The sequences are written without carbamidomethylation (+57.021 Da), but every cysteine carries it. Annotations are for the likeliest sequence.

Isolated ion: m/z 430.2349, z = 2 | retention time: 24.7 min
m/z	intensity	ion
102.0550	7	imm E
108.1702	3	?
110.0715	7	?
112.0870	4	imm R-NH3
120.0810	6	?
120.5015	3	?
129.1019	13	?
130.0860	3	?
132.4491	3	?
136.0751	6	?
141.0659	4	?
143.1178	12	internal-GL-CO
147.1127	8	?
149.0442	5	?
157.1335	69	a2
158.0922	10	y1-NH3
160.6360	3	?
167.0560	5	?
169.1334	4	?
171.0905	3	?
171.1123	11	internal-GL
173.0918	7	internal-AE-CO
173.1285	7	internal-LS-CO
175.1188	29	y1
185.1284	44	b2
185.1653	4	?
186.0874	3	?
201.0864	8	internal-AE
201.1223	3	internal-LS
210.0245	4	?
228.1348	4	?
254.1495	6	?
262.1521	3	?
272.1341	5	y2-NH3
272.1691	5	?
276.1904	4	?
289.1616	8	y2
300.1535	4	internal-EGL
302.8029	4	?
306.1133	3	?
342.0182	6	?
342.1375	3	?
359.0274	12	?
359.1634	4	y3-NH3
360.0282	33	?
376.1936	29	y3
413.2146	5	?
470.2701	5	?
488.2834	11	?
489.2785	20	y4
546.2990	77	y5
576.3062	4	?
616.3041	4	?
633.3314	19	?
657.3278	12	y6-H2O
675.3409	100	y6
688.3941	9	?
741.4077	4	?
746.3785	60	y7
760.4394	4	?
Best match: LAEGLSNR
Assignment confidence: 0.99
Other contenders: n/a
Modified residues: none
Calculated monoisotopic mass: 858.4559 Da
Mass error: -0.8 ppm
Explained intensity: 69%
Bond coverage: 7 of 7
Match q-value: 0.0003
Neutral mass: 858.455 Da

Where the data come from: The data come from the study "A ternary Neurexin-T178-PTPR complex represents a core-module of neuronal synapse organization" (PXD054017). Species in the dataset: Mus musculus and Rattus norvegicus. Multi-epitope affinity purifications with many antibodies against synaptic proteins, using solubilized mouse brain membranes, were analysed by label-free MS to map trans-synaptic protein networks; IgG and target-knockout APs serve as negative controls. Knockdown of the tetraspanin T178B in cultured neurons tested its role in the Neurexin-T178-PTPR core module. The sample was digested using trypsin.